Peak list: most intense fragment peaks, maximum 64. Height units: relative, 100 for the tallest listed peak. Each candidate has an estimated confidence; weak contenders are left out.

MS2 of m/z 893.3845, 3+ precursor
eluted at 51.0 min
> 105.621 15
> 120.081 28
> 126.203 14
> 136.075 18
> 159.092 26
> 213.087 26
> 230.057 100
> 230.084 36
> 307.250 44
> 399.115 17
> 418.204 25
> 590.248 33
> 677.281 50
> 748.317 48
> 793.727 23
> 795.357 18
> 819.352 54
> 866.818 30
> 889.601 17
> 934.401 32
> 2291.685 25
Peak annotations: no assignments
What it could be: no confident match
Neutral mass: 2677.132 Da

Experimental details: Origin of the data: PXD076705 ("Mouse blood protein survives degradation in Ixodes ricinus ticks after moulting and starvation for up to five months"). Taxonomy: Ixodes ricinus. The sample: material: whole tick protein extract (pooled ticks). Peptides were produced with trypsin as the protease. Fragmentation was carried out by HCD, with Q Exactive HF as the instrument.